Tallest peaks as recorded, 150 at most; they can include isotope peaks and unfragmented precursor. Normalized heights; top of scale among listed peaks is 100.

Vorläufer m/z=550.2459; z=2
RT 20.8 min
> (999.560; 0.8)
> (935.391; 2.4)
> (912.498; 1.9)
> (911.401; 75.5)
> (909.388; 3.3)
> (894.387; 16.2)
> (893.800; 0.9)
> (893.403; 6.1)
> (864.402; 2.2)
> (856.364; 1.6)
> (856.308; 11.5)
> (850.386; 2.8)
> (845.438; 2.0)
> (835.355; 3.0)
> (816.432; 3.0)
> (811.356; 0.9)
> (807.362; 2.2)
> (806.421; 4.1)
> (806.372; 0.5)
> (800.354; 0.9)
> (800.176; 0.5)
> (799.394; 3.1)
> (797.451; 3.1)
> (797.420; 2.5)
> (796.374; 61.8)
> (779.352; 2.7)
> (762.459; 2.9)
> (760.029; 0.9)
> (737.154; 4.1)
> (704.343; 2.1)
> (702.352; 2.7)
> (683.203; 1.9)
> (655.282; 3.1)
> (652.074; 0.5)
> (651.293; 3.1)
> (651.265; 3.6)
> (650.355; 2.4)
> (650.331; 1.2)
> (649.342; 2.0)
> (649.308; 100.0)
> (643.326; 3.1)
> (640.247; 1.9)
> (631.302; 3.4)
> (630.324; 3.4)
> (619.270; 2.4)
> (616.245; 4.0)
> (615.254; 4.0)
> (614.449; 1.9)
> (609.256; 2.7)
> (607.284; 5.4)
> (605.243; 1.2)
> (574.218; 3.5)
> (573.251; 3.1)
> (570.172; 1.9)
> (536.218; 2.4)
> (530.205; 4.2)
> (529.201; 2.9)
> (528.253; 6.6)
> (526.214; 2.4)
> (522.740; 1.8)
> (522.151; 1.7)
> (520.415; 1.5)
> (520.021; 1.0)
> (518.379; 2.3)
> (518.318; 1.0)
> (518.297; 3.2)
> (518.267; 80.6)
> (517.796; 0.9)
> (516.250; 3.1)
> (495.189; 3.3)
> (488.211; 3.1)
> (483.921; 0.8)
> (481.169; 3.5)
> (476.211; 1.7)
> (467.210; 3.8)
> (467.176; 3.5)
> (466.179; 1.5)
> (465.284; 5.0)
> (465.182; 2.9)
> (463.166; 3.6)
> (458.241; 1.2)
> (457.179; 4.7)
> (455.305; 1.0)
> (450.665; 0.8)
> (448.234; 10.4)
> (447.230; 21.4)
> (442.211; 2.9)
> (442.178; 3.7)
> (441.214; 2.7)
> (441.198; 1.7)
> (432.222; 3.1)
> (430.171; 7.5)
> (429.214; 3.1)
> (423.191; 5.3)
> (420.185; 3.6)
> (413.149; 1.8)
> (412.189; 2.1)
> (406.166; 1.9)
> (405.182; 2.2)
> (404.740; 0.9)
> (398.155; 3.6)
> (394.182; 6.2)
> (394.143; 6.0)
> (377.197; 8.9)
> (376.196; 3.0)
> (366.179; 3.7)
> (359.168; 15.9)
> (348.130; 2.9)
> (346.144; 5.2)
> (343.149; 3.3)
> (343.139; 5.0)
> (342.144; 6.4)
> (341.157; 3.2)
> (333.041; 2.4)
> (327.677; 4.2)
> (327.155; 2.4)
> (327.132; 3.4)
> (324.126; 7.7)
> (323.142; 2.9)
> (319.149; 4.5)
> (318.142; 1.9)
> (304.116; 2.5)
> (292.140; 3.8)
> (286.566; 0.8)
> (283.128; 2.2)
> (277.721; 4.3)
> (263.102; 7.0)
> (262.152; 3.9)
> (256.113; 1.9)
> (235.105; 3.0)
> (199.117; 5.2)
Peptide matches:
  STDFMAANSR, probability 0.99
Mods: none | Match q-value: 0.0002 | From protein: Heme-binding protein 2 (A0A8C9XB23) | Precursor neutral mass: 1098.477 Da | Order not fixed by the main ion series: S1-T2, S9-R10
Interpreted peaks: 262.152 y2, 376.196 y3, 447.230 y4, 518.267 y5, 649.308 y6, 796.374 y7, 911.401 y8, 304.116 b3, 359.168 y3-NH3, 429.214 y4-H2O, 631.302 y6-H2O, 779.352 y7-NH3, 893.403 y8-H2O, 894.387 y8-NH3, 235.105 internal DF-CO, 263.102 internal DF, 394.143 internal DFM, 465.182 internal DFMA, 495.189 internal TDFM, 448.234 y4 isotope

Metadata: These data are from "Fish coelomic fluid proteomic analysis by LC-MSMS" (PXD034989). Protease used: trypsin. The mass spectrometer used for acquisition was timsTOF Pro.